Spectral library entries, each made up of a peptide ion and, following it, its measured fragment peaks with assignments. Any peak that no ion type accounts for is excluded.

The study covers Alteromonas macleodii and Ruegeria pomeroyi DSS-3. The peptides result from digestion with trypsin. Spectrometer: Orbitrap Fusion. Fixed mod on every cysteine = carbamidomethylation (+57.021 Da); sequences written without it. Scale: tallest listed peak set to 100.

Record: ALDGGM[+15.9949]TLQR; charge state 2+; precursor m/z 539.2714
157.133 100 a2+
158.092 4 y1-NH3+
173.056 3 internal DG
175.119 39 y1+
185.128 35 b2+
201.123 8 internal LD-CO
229.118 8 internal LD
230.077 3 internal DGG
286.149 2 y2-NH3+
300.154 2 b3+
303.177 14 y2+
416.261 9 y3+
499.295 3 y4-H2O+
517.310 16 y4+
600.347 4 y5-CH4SO+
657.364 9 y6-CH4SO+
664.346 6 y5+
714.389 34 y7-CH4SO+
778.388 24 y7+
829.416 75 y8-CH4SO+
875.399 4 y8-H2O+
893.414 48 y8+
Confidence: 99%

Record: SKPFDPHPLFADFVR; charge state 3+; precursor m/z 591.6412
175.119 17 y1+
198.123 6 b2-H2O+
199.107 5 b2-NH3+
216.134 15 b2+
360.155 36 internal PFD
421.255 15 y3+
482.768 5 y8++
536.281 3 y4+
542.289 7 y9-H2O++
551.299 7 y9++
575.281 6 b5+
594.265 9 internal PFDPH
599.823 12 y10++
607.321 7 y5+
754.386 21 y6+
779.393 10 y13++
791.377 3 b7-H2O+
867.471 8 y7+
964.523 100 y8+
1101.578 3 y9+
1198.635 10 y10+
Confidence: 99%

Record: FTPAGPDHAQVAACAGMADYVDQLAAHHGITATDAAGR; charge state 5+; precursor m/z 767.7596
169.097 14 internal PA
175.119 12 y1+
189.069 9 internal GM
204.080 9 internal AC-CO
221.128 100 a2+
232.075 17 internal AC
244.092 11 internal DQ
249.123 53 b2+
260.106 8 internal AGM
289.096 21 internal CAG
303.111 10 internal AAC
318.112 9 internal MAD
318.181 14 a3+
374.215 54 y4+
375.132 8 internal GMAD
489.243 9 y5+
535.275 11 y11++
590.290 14 y6+
603.803 15 y12++
639.318 20 y13++
656.328 8 y19+++
661.326 16 y7+
674.838 31 y14++
731.380 18 y15++
731.879 24 y15++ isotope
762.372 37 y8+
786.404 9 y16-H2O++
786.895 24 y16-NH3++
795.412 20 y16++
795.910 23 y16++ isotope
852.923 84 y17++
875.454 26 y9+
902.458 48 y18++
932.478 52 y10+
983.987 37 y19++
1041.504 61 y20++
1069.538 50 y11+
1077.020 45 y21++
1171.052 29 y23++
1171.550 46 y23++ isotope
1206.588 37 y12+
1277.631 14 y13+
1348.676 15 y14+
Confidence: 99%

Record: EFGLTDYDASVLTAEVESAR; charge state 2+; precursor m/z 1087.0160
158.092 3 y1-NH3+
171.113 8 internal GL
175.119 21 y1+
197.128 4 internal LT-H2O
199.071 3 internal TD-H2O
205.097 4 internal FG
215.138 6 internal LT
217.081 8 internal TD
246.156 7 y2+
249.123 24 a2+
251.102 4 internal DY-CO
254.149 11 internal GLT-H2O
259.107 58 b2-H2O+
272.159 13 internal GLT
277.118 14 b2+
279.097 7 internal DY
312.155 4 internal LTD-H2O
316.128 17 b3-H2O+
318.180 5 internal FGL
330.165 4 internal LTD
333.187 30 y3+
334.139 50 b3+
350.133 4 internal YDA
380.144 5 internal TDY
387.186 9 internal GLTD
394.122 5 internal DYD
419.228 18 a4+
429.213 21 b4-H2O+
447.226 6 b4+
462.230 22 y4+
495.173 14 internal TDYD
530.260 31 b5-H2O+
548.270 4 b5+
561.299 37 y5+
645.287 13 b6-H2O+
690.340 25 y6+
761.377 40 y7+
808.354 7 b7-H2O+
826.360 4 b7+
844.413 3 y8-H2O+
862.424 69 y8+
923.376 6 b8-H2O+
957.491 4 y9-H2O+
975.508 100 y9+
994.416 4 b9-H2O+
1012.422 3 b9+
1074.576 44 y10+
1081.455 3 b10-H2O+
1143.596 4 y11-H2O+
1161.609 76 y11+
1232.646 74 y12+
1329.663 5 y13-H2O+
1347.672 77 y13+
1510.734 49 y14+
1607.744 3 y15-H2O+
1625.767 51 y15+
1726.813 61 y16+
1896.917 5 y18+
1897.935 7 y18+ isotope
Confidence: 99%

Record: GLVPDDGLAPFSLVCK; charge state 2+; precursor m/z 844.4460
171.113 58 b2+
270.181 12 b3+
286.138 8 internal DGL
288.082 5 internal DDG
307.143 46 y2+
314.150 6 internal PFS-H2O
328.113 53 internal PDD
332.160 6 internal PFS
385.135 21 internal PDDG
406.211 18 y3+
445.244 13 internal PFSL
498.217 23 internal PDDGL
519.298 9 y4+
544.314 13 internal PFSLV
569.256 25 internal PDDGLA
606.327 14 y5+
704.344 5 internal PFSLVC
709.852 20 y13++
753.392 3 y6+
832.436 3 y7-H2O+
850.448 100 y7+
921.486 58 y8+
1091.593 14 y10+
1206.624 12 y11+
1321.637 12 y12+
1322.648 13 y12+ isotope
1418.699 39 y13+
Confidence: 90%